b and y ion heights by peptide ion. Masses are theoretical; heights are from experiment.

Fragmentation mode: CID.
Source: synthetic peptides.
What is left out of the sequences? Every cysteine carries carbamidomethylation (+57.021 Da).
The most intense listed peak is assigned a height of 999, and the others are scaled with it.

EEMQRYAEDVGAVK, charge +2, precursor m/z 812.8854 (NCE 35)
246.181 29 y2
259.092 21 b2
317.218 10 y3
359.193 25 y7++
374.240 103 y4
390.133 63 b3
473.308 428 y5
476.243 25 y9++
518.192 65 b4
519.221 97 b8++
554.293 51 y10++
588.335 108 y6
618.323 46 y11++
626.269 97 b10++
654.780 177 b11++
674.293 98 b5
683.843 258 y12++
690.298 164 b12++
717.378 91 y7
748.364 999 y13++
788.415 110 y8
837.356 30 b6
908.393 100 b7
951.478 72 y9
1037.436 87 b8
1107.579 58 y10
1152.463 660 b9
1235.638 17 y11
1251.531 195 b10
1308.552 50 b11
1366.678 9 y12
1379.590 189 b12
1478.658 161 b13
1495.721 19 y13

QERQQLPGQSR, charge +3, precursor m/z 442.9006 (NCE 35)
175.119 5 y1
195.608 1 y3++
224.119 1 y4++
258.108 15 b2
262.151 5 y2
271.638 9 b4++
272.646 397 y5++
329.188 21 y6++
335.667 147 b5++
390.210 5 y3
392.209 667 b6++
393.217 27 y7++
414.210 8 b3
447.231 26 y4
457.246 1 y8++
469.246 4 b8++
533.275 3 b9++
542.268 16 b4
544.284 999 y5
599.818 6 y10++
657.368 22 y6
670.327 44 b5
783.411 95 b6
785.426 3 y7

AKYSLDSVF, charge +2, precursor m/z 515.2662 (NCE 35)
166.086 251 y1
200.139 78 b2
265.155 37 y2
282.163 1 b5++
339.676 1 b6++
352.187 35 y3
363.203 20 b3
383.193 5 b7++
432.727 138 b8++
450.235 64 b4
467.214 114 y4
563.319 221 b5
580.298 50 y5
667.330 31 y6
678.346 145 b6
765.378 72 b7
830.393 208 y7
864.446 999 b8
958.488 5 y8

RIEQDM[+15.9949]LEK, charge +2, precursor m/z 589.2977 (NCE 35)
264.150 3 b4++
270.192 43 b2
276.155 126 y2
326.155 13 y5++
389.239 90 y3
390.184 33 y6++
395.182 86 b6++
399.235 202 b3
451.724 917 b7++
454.705 8 y7++
511.247 10 y8++
516.245 84 b8++
527.294 121 b4
536.275 649 y4
642.321 999 b5
651.302 55 y5
779.360 97 y6
789.356 330 b6
902.440 536 b7
908.403 23 y7
1021.487 51 y8
1031.483 848 b8

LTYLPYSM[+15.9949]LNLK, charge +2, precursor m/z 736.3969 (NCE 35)
215.139 3 b2
260.197 5 y2
361.199 32 y6++
374.240 10 y3
378.202 130 b3
442.731 1 y7++
487.324 13 y4
491.257 283 y8++
491.286 283 b4
547.799 53 y9++
588.339 6 b5
629.331 83 y10++
634.359 15 y5
679.855 14 y11++
721.391 26 y6
751.403 6 b6
838.435 6 b7
884.455 25 y7
981.507 999 y8
985.470 10 b8
1094.591 84 y9
1098.554 10 b9
1212.597 9 b10
1257.655 39 y10
1325.681 17 b11
1358.702 2 y11

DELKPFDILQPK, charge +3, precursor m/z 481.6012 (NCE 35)
147.113 4 y1
243.158 17 y4++
244.166 114 y2
245.077 222 b2
299.700 65 y5++
357.213 19 y6++
358.161 26 b3
365.692 11 b6++
372.224 69 y3
423.206 79 b7++
430.747 4 y7++
485.308 24 y4
486.256 25 b4
536.290 22 b9++
543.321 145 y9++
583.309 3 b5
598.392 91 y5
599.863 999 y10++
600.319 999 b10++
664.385 6 y11++
713.419 35 y6
730.377 22 b6
845.404 138 b7
860.488 3 y7
957.540 39 y8
958.488 56 b8
1071.572 2 b9

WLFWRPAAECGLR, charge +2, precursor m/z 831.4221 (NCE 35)
288.203 8 y2
300.171 86 b2
345.224 21 y3
353.171 18 y6++
437.216 21 y8++
447.239 86 b3
479.258 15 b7++
505.255 370 y4
515.267 26 y9++
579.298 18 b9++
608.306 103 y10++
633.318 62 b4
634.298 39 y5
659.313 27 b10++
681.840 111 y11++
687.824 91 b11++
705.335 62 y6
738.382 68 y12++
744.366 133 b12++
776.372 117 y7
789.419 390 b5
873.425 999 y8
886.472 24 b6
957.509 53 b7
1028.547 63 b8
1029.526 47 y9
1157.589 322 b9
1215.605 16 y10
1317.620 20 b10
1362.674 9 y11
1374.641 94 b11
1487.725 150 b12

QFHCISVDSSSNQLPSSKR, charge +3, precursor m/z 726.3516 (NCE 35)
239.143 18 y4++
276.134 43 b2
287.669 77 y5++
303.214 43 y2
344.211 43 y6++
387.174 19 b6++
390.246 71 y3
408.240 46 y7++
413.193 71 b3
436.708 75 b7++
465.262 102 y8++
477.278 69 y4
494.221 30 b8++
508.778 72 y9++
552.294 77 y10++
573.224 85 b4
574.331 999 y5
581.253 145 b10++
595.810 783 y11++
653.323 260 y12++
686.308 156 b5
687.415 385 y6
702.857 305 y13++
745.820 58 b13++
773.340 66 b6
802.916 481 y15++
815.473 99 y7
872.408 153 b7
929.516 173 y8
937.921 45 b17++
987.435 59 b8
1016.548 74 y9
1024.995 50 y18++
1074.467 7 b9
1103.580 36 y10
1161.499 19 b10
1190.612 31 y11
1248.531 24 b11
1305.639 20 y12
1404.708 4 y13

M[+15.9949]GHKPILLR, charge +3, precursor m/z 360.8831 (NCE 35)
171.565 13 b3++
175.119 177 y1
201.147 85 y3++
205.064 69 b2
235.613 89 b4++
284.139 50 b5++
288.203 473 y2
306.216 999 y5++
340.681 475 b6++
342.123 443 b3
370.263 153 y6++
397.223 119 b7++
401.287 984 y3
438.793 412 y7++
467.303 615 y8++
470.218 303 b4
514.371 134 y4
567.271 9 b5
611.424 260 y5
680.355 15 b6
739.519 16 y6
793.439 4 b7

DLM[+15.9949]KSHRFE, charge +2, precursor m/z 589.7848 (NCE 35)
229.118 24 b2
295.129 32 y2
296.144 6 b5++
338.164 8 y5++
364.673 4 b6++
376.154 45 b3
402.212 43 y6++
442.724 122 b7++
451.230 110 y3
475.729 214 y7++
504.249 30 b4
516.258 200 b8++
532.271 408 y8++
675.321 999 y5
728.340 27 b6
803.416 148 y6
884.441 32 b7
950.451 34 y7
1031.509 16 b8
1063.535 3 y8

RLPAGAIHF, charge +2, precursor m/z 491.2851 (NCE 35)
166.086 48 y1
244.137 4 y4++
248.156 9 b5++
270.192 21 b2
283.674 8 b6++
303.145 336 y2
308.166 1 y6++
340.216 12 b7++
367.245 11 b3
408.746 999 b8++
413.235 34 y8++
416.229 39 y3
438.282 31 b4
487.266 1 y4
495.304 3 b5
544.288 10 y5
566.341 92 b6
615.325 3 y6
679.425 906 b7
712.378 18 y7
816.484 42 b8
825.462 15 y8

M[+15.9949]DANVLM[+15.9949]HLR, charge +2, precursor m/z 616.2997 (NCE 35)
175.119 46 y1
263.070 177 b2
288.203 153 y2
334.107 213 b3
343.194 25 y5++
392.729 22 y6++
425.262 514 y3
448.150 186 b4
449.750 106 y7++
472.702 19 b8++
485.269 999 y8++
529.244 78 b9++
542.782 43 y9++
547.218 481 b5
572.297 709 y4
660.302 109 b6
685.381 956 y5
784.450 348 y6
807.338 85 b7
898.493 519 y7
944.396 112 b8
969.530 174 y8
1057.480 265 b9
1084.557 64 y9

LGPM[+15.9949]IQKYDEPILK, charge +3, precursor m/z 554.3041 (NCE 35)
171.113 31 b2
187.144 16 y3++
260.197 42 y2
268.166 5 b3
373.281 9 y3
415.201 62 b4
439.237 100 y7++
470.334 169 y4
474.255 48 b8++
503.284 189 y8++
528.285 89 b5
531.768 128 b9++
567.314 18 y9++
596.289 34 b10++
599.376 135 y5
623.856 110 y10++
644.816 42 b11++
656.344 128 b6
697.373 83 y11++
701.358 76 b12++
714.403 311 y6
745.900 986 y12++
757.900 58 b13++
774.411 999 y13++
784.439 74 b7
877.467 190 y7
947.502 7 b8
1005.562 22 y8
1062.529 3 b9
1133.620 4 y9
1191.571 6 b10
1246.704 3 y10
1288.624 3 b11
1401.708 3 b12

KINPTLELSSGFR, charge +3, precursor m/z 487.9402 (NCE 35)
175.119 356 y1
190.108 11 y3++
227.145 51 b4++
242.186 83 b2
277.140 107 y5++
322.187 151 y2
334.211 180 b6++
356.229 155 b3
379.209 999 y3
398.732 354 b7++
453.282 646 b4
455.274 764 b8++
466.241 675 y4
498.790 346 b9++
505.269 65 y9++
542.306 367 b10++
553.273 610 y5
554.330 424 b5
570.817 391 b11++
610.817 144 y11++
644.351 216 b12++
666.357 427 y6
667.359 450 y12++
667.414 450 b6
795.400 78 y7
796.456 392 b7
908.484 10 y8
909.540 55 b8
996.572 11 b9
1140.626 1 b11